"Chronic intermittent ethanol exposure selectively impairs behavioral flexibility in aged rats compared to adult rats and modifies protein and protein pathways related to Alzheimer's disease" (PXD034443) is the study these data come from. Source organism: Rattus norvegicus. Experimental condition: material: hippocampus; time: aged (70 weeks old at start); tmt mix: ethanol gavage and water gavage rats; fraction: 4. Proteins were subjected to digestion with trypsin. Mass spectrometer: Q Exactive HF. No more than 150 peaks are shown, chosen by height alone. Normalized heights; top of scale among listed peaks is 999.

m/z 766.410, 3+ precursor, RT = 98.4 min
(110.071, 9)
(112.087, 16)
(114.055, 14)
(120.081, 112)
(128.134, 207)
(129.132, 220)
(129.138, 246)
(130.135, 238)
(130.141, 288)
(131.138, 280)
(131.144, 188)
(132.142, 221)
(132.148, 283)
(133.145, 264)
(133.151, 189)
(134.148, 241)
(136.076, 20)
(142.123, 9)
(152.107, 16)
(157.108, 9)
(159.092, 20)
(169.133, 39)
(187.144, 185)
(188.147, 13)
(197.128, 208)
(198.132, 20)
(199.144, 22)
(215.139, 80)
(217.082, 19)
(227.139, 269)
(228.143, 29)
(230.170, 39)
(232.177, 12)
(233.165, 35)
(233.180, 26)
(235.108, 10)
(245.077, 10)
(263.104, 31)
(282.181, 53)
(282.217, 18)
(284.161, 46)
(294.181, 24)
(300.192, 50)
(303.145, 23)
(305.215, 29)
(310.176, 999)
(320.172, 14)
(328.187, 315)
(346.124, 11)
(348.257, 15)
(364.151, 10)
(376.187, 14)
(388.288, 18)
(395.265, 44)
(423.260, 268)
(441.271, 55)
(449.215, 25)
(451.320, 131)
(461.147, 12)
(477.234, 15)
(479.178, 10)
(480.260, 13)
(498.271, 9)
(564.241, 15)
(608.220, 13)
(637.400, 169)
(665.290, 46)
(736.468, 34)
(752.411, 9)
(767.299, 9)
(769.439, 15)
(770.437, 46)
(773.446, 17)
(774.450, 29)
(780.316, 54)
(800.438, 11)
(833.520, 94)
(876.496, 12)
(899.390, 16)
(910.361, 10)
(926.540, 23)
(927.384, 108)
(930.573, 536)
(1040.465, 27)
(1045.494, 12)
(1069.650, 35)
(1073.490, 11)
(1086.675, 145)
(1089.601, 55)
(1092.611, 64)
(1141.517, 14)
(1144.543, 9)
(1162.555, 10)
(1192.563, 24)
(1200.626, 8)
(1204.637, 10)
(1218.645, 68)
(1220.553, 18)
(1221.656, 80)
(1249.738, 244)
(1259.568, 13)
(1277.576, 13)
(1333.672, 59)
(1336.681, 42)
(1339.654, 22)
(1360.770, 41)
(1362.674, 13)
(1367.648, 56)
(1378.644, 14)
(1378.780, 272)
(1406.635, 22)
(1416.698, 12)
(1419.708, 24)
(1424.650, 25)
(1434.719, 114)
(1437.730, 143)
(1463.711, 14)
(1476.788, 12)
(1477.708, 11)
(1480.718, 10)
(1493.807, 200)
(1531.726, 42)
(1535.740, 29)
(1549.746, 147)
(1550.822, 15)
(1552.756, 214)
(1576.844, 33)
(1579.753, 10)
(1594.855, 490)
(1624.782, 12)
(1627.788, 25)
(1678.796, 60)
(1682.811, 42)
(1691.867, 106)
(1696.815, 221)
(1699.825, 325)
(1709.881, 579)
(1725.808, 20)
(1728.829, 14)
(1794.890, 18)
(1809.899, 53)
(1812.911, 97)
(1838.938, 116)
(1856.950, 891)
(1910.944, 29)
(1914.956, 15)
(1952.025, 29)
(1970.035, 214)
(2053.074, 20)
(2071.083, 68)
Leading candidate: (+42.01)-ALTLFDTDEYRPPVWK(+304.21)
Confidence: 99%
Mods: acetylation on the N-terminus and a TMTpro tag on K16; Molecular formula: C102[13C]7H162N22[15N]2O30; Theoretical neutral mass: 2296.2064 Da; Share of listed intensity explained: 77%; Backbone bonds with an ion: 15 of 15; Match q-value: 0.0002; Precursor neutral mass: 2296.208 Da; Order taken from the database: none
Peaks accounted for:
b3-H2O	310.176
y12	1856.950
y11	1709.881
y5	930.573
y10	1594.855
b3	328.187
reporter ion	130.141
reporter ion	132.148
reporter ion	131.138
y8	1378.780
b2	227.139
b4-H2O	423.260
reporter ion	133.145
reporter ion	129.138
y7	1249.738
reporter ion	134.148
reporter ion	130.135
reporter ion	132.142
reporter ion	129.132
y13	1970.035
int PV	197.128
reporter ion	128.134
y9	1493.807
reporter ion	133.151
reporter ion	131.144
int LT-CO	187.144
y2	637.400
y6	1086.675
y1	451.320
y12-H2O	1838.938
immonium F	120.081
y11-H2O	1691.867
y4	833.520
int LT	215.139
y14	2071.083
b11	1367.648
b4	441.271
a3	300.192
y8-H2O	1360.770
int PV-CO	169.133
y6-NH3	1069.650
y3	736.468
y10-H2O	1576.844
int FD	263.104
b2 iso1	228.143
y13-H2O	1952.025
whole tag	305.215
int EYR	449.215
int PPV	294.181
a2	199.144
a11	1339.654
immonium W	159.092
y14-H2O	2053.074
immonium Y	136.076
int PV iso1	198.132
int DT	217.082
immonium R-NH3	112.087
int DEYR	564.241
int TLFD	477.234
b1	114.055
int LFD	376.187
int YR	320.172
int PPVW	480.260
int LT-CO iso1	188.147
y9-NH3	1476.788
int TDE	346.124
int DE	245.077
int FD-CO	235.108
int FDT	364.151
int FDTD	479.178